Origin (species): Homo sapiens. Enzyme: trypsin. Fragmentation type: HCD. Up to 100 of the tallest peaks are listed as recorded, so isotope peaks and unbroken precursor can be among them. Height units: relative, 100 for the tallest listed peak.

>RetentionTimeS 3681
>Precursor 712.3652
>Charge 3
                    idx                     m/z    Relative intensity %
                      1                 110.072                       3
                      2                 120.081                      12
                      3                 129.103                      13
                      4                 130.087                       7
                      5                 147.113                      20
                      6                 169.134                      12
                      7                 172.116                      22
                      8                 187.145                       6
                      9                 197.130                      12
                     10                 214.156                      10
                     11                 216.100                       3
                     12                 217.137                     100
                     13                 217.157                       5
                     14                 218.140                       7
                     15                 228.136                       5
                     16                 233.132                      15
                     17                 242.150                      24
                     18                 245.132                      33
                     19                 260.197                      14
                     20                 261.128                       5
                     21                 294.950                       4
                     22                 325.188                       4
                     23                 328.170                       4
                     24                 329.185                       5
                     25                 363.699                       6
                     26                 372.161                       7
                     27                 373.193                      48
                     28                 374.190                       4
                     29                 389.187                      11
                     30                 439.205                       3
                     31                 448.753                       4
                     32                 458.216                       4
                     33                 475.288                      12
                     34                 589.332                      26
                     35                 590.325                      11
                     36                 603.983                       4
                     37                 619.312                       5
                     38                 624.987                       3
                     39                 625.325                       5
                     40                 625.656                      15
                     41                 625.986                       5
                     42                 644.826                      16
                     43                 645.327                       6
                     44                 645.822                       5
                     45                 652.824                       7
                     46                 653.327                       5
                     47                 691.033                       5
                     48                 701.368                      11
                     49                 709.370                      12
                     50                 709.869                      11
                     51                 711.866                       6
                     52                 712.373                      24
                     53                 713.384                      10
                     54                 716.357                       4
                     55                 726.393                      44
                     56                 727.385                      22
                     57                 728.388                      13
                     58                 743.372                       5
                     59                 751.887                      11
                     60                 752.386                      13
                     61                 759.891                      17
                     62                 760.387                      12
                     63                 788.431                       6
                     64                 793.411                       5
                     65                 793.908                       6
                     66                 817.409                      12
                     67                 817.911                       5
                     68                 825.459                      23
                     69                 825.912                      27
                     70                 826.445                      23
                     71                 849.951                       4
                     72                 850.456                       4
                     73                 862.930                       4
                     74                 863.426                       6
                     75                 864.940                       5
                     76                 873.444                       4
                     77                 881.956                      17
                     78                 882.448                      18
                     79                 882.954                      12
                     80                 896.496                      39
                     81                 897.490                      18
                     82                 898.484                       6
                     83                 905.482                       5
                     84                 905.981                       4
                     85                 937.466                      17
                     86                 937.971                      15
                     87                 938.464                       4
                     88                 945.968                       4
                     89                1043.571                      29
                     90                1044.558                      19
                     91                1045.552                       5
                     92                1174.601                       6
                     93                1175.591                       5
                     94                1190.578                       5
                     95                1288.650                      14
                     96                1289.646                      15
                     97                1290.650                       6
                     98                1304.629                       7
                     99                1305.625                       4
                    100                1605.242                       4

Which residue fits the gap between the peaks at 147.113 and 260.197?
The residue mass of leucine or isoleucine (L/I) is 113.084, which matches the gap of 113.084.

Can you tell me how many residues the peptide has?
Residues: 18.

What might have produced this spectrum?
MLQLM(ox)TINMFAVHNSQLK
Match confidence: fairly confident

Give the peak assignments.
[(147.11, "y1"), (260.20, "y2"), (475.29, "y4"), (589.33, "y5"), (726.39, "y6"), (363.70, "y6^2"), (825.46, "y7"), (896.50, "y8"), (448.75, "y8^2"), (1043.57, "y9"), (1174.60, "y10"), (1288.65, "y11"), (644.83, "y11^2"), (701.37, "y12^2"), (751.89, "y13^2"), (881.96, "y15^2"), (945.97, "y16^2"), (245.13, "b2"), (373.19, "b3"), (129.10, "y1-18"), (130.09, "y1-17"), (709.37, "y6-17"), (743.37, "y13-17^2"), (849.95, "y15-64^2"), (873.44, "y15-17^2"), (937.47, "y16-17^2"), (716.36, "b6-18"), (897.49, "b8-64"), (1175.59, "b10-64"), (217.14, "a2"), (691.03, "parent-64^3"), (214.16, "int(LQ-28)"), (216.10, "int(SQ)"), (228.14, "int(IN)"), (233.13, "int(LM(ox)-28)"), (242.15, "int(LQ)"), (261.13, "int(LM(ox))"), (329.19, "int(TIN)"), (389.19, "int(QLM(ox))"), (110.07, "imm(H)"), (120.08, "imm(F)"), (218.14, "a2+i"), (645.33, "y11^2+i"), (752.39, "y13^2+i"), (850.46, "y15-64^2+i"), (937.97, "y16-17^2+i"), (1289.65, "y11+i"), (1290.65, "y11+2i")]